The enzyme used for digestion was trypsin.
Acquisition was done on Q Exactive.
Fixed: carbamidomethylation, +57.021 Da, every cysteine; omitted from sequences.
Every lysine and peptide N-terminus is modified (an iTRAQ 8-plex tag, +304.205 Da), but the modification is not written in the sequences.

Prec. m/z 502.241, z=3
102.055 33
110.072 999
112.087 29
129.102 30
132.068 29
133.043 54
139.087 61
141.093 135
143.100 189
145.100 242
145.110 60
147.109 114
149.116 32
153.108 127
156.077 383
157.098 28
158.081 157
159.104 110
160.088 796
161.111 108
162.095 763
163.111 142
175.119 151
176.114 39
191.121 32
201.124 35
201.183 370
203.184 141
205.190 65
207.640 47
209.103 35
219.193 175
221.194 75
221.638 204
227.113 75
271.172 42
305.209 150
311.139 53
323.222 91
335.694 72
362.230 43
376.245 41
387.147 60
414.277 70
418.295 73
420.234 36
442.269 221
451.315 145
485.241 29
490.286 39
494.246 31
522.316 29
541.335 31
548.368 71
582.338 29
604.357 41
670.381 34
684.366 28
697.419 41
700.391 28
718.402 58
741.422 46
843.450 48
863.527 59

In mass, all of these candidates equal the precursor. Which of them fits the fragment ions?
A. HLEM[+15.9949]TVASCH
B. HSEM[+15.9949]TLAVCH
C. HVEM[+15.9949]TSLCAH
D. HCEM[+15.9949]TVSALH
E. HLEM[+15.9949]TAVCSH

C = HVEM[+15.9949]TSLCAH.

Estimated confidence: 98%
Peak annotations: imm(E) at 102.055 | imm(H) at 110.072 | imm(C(cam)) at 133.043 | y1 at 156.077 | y2-H2O at 209.103 | b1 2+ at 221.638 | y2 at 227.113 | b2 2+ at 271.172 | whole tag at 305.209 | b3 2+ at 335.694 | y3 at 387.147 | a1 at 414.277 | b1 at 442.269 | b6-H2O 2+ at 494.246 | b2 at 541.335 | b3 at 670.381